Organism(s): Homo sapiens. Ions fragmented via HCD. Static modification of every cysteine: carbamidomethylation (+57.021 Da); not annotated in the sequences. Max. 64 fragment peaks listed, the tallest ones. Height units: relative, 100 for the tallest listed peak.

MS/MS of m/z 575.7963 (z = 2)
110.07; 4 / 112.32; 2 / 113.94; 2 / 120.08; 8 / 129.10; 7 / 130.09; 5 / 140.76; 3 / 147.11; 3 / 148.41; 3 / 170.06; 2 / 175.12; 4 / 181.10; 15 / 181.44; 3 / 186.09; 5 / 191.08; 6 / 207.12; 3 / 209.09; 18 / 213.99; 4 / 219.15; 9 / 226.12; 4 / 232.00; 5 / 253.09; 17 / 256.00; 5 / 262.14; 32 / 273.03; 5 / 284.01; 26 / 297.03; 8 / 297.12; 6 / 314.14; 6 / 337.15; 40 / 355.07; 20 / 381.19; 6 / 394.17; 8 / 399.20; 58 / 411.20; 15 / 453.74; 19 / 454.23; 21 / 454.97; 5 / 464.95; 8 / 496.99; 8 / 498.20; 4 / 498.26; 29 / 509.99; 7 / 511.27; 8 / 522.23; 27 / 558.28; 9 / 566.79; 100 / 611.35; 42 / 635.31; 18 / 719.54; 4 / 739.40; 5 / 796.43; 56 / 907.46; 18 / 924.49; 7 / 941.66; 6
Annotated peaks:
- y1 +K, 147.11
- y2 +D, 262.14
- y3 +H, 399.20
- y4 +V, 498.26
- y5 +L, 611.35
- y6 +Q, 739.40
- y7 +G, 796.43
- y8 +Q, 924.49
- y9²⁺ +P, 511.27
- y1-H2O, 129.10
- y1-NH3, 130.09
- y3-H2O, 381.19
- y8-NH3, 907.46
- y8-H2O²⁺, 453.74
- y8-NH3²⁺, 454.23
- b2-H2O, 209.09
- b3-H2O, 337.15
- b4-H2O, 394.17
- b5-H2O, 522.23
- b6-H2O, 635.31
- parent-H2O²⁺, 566.79
- internal QG, 186.09
- internal PQ, 226.12
- internal HD, 253.09
- internal QGQ, 314.14
- internal PQGQ, 411.20
- imm(H), 110.07
Rank 1: EPQGQLVHDK
Assignment confidence: almost certain, 99%
Competing matches: none close
Modified residues: none | Molecular formula: C49H79N15O17 | Monoisotopic mass: 1149.5778 Da | Precursor error: +0.2 ppm | Matched intensity: 76% | Bonds covered: 9 of 9 | From protein: Carbonyl reductase [NADPH] 3 (CBR3, O75828) | Position in protein: 263-272 | Species: Homo sapiens | Precursor neutral mass: 1149.578 Da